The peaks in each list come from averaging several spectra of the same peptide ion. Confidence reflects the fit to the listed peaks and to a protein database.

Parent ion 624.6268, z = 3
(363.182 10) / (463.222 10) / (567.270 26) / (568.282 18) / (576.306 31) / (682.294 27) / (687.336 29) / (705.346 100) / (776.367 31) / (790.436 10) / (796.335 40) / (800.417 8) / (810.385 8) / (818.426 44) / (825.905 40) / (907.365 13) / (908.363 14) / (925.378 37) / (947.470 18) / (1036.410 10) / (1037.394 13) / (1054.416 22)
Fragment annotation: 363.182 y3+ +SEK, 567.270 y5+ +GF, 682.294 y6+ +D, 796.335 y7+ +N, 925.378 y8+ +E, 1054.416 y9+ +E, 463.222 b4+, 576.306 b5+ +L, 705.346 b6+ +E, 818.426 b7+ +L, 947.470 b8+ +E, 907.365 y8-H2O+, 1036.410 y9-H2O+, 1037.394 y9-NH3+, 687.336 b6-H2O+, 800.417 b7-H2O+, 790.436 a7+, 568.282 PLDLE internal, 908.363 y8-H2O+ M+1
Proposed peptides: {"HPLDLELEENDGFSEK": 0.99}
Backbone bonds with an ion: 9 of 15 | Order not shown by the fragments: H1-D4, G12-F13, S14-K16

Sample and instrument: The sample is from Zea mays. Fragmentation = CID.